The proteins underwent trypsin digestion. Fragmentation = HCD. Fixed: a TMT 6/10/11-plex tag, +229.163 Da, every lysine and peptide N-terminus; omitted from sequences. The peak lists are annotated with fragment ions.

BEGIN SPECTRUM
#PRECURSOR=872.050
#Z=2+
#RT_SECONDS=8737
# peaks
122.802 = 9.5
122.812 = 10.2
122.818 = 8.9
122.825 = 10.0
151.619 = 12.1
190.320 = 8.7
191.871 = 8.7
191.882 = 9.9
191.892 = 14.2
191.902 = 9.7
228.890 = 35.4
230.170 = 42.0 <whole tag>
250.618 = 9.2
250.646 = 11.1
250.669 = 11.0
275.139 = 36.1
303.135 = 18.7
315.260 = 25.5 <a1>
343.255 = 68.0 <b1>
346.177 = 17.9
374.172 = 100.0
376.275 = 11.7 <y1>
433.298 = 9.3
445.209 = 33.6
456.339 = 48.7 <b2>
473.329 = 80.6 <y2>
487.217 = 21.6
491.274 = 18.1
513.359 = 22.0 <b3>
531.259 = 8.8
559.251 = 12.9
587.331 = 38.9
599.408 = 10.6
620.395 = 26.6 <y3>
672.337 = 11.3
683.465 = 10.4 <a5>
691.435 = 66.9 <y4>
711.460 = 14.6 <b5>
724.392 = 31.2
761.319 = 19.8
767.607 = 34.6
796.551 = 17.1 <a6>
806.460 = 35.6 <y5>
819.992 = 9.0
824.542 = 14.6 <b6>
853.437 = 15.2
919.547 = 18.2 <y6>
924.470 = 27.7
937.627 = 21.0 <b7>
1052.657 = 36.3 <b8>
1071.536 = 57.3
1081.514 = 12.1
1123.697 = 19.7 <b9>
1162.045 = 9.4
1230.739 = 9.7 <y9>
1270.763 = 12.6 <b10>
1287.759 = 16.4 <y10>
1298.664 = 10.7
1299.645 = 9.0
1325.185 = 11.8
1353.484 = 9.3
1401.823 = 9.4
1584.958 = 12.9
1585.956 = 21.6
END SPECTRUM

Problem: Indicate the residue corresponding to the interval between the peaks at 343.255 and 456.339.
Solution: gap=113.084; residue=leucine or isoleucine (L/I); residue mass=113.084

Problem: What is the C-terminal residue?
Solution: Lysine (K)

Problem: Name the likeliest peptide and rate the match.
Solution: IIGPTLLN[+0.9840]AFPK 0.99